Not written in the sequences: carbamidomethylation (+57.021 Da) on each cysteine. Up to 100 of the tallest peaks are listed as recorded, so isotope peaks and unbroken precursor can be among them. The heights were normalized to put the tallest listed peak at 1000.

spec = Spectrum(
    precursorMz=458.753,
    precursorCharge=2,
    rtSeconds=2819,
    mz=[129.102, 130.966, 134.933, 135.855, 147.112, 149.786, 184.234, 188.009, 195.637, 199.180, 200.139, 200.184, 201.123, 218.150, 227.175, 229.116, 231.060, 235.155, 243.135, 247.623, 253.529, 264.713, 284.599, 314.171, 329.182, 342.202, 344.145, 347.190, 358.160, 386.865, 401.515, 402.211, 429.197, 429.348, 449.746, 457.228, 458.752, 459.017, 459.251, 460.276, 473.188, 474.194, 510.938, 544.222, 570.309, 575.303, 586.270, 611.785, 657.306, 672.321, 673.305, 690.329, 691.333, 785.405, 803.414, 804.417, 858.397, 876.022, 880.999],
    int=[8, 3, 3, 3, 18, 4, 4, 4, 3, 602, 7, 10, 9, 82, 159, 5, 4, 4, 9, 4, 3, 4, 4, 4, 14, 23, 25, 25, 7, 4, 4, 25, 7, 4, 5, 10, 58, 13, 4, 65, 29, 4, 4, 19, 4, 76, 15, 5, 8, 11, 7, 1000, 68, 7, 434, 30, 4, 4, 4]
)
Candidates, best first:
1. LLDDLEAK (confident)
Mods: none
Formula: C40H69N9O15
Calculated mass: 915.4913 Da
Explained intensity: 93%
Bond coverage: 6 of 7
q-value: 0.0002
Protein match: Pre-mRNA-splicing factor cdc5 (cdc5, P39964)
Protein positions: 101-108
Precursor neutral mass: 915.491 Da
Order not shown by the fragments: D4-L5
Fragment ions: y1-H2O 129.102 | y1 147.112 | a2 199.180 | y2-H2O 200.139 | a2 13C 200.184 | y2-NH3 201.123 | y2 218.150 | b2 227.175 | int DD 231.060 | int LE 243.135 | int LEA 314.171 | y3-H2O 329.182 | b3 342.202 | int LDD 344.145 | y3 347.190 | int DLE 358.160 | y7^2+ 402.211 | int DLEA 429.197 | parent-H2O^2+ 449.746 | int LDDL 457.228 | parent^2+ 458.752 | parent^2+ 13C 459.251 | int DDLE 473.188 | int DDLE 13C 474.194 | b5 570.309 | y5 575.303 | y6-H2O 672.321 | y6-NH3 673.305 | y6 690.329 | y6 13C 691.333 | y7-H2O 785.405 | y7 803.414 | y7 13C 804.417

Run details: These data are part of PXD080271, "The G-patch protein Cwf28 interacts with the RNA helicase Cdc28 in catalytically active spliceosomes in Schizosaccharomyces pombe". Sample: Schizosaccharomyces pombe. Recorded for this sample: strain: h- cwf28-TAP::KanMX4; genotype: Cwf28 C-terminally TAP-tagged; material: tandem affinity purification eluate from cells; treatment: bait: Cwf28-TAP; medium: YE + 5S, 32 °C; extract: tandem affinity purification, tryptic digest. Digestion: trypsin. For these measurements the instrument was LTQ Orbitrap Elite and fragmentation was done by HCD.